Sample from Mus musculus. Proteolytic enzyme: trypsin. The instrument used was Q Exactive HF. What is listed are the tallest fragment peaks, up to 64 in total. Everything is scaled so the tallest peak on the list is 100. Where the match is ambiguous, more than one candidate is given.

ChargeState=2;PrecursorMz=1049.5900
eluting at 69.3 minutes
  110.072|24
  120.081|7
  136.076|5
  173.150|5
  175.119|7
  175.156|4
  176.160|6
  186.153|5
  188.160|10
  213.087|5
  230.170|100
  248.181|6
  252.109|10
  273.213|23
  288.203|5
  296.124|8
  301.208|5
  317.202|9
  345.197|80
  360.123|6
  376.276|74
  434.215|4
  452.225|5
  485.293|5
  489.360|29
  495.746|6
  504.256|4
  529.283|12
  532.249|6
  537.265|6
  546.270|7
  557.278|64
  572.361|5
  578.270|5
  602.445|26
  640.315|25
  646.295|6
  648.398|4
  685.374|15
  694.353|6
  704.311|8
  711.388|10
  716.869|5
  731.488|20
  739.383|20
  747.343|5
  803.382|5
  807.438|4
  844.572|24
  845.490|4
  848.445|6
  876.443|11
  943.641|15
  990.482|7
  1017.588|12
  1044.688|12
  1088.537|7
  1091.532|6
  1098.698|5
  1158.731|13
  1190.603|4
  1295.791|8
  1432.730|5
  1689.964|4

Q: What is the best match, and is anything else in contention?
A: [TMT6plex]-DPDM[Oxidation]VHNTVLELIK[TMT6plex]
Reliability: 0.99

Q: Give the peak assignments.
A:
376.28: y1 +K[TMT6plex]
489.36: y2 +I
602.45: y3 +L
731.49: y4 +E
844.57: y5 +L
943.64: y6 +V
1044.69: y7 +T
1158.73: y8 +N
1295.79: y9 +H
648.40: y9^2
345.20: b1 +[TMT6plex]-D
557.28: b3 +PD
704.31: b4 +M[Oxidation]
803.38: b5 +V
578.27: b8^2 +HNT
640.32: b4-CH4SO
739.38: b5-CH4SO
876.44: b6-CH4SO
990.48: b7-CH4SO
1091.53: b8-CH4SO
1190.60: b9-CH4SO
1432.73: b11-CH4SO
317.20: a1
529.28: a3
1017.59: precursor-CH4SO^2
213.09: int PD
252.11: int HN
360.12: int PDM[Oxidation]
452.23: int VHNT
110.07: H immonium
230.17: whole tag

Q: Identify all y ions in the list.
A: y1, y2, y3, y4, y5, y6, y7, y8 and y9.

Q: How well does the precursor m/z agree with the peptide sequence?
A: The theoretical m/z is 1049.5846, which gives an error of +5.2 ppm.

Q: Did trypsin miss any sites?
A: Zero.